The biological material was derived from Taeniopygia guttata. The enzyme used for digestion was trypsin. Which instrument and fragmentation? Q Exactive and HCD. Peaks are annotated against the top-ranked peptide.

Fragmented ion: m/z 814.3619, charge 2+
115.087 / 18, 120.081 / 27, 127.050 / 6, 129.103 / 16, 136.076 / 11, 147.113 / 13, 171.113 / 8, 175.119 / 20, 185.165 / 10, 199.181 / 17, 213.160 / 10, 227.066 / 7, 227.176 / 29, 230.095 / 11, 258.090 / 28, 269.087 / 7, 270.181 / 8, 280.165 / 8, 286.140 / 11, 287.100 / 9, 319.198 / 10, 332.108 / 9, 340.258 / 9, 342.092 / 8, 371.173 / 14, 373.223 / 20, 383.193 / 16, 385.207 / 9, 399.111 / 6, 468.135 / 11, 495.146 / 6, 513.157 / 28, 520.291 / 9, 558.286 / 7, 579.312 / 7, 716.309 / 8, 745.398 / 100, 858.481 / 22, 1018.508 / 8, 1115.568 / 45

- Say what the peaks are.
  175.12 (y1) | 373.22 (y3) | 520.29 (y4) | 745.40 (y6) | 858.48 (y7) | 1018.51 (y8) | 1115.57 (y9) | 558.29 (y9++) | 227.07 (b2) | 342.09 (b3) | 399.11 (b4) | 513.16 (b5) | 495.15 (b5-H2O) | 230.10 (internal-PC[Carbamidomethyl]-CO) | 258.09 (internal-PC[Carbamidomethyl]) | 287.10 (internal-DGN) | 371.17 (internal-PC[Carbamidomethyl]L) | 120.08 (imm(F))

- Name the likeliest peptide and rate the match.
  [Gln->pyro-Glu]-QDDGNPC[Carbamidomethyl]LPQFPTR [99%]

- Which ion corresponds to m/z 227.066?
  The ion at m/z 227.066 is b2, corresponding to the first 2 residues (QD), charge 1+.

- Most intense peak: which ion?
  At m/z 745.398 the ion is y6, which denotes the last 6 residues (PQFPTR), charge 1+.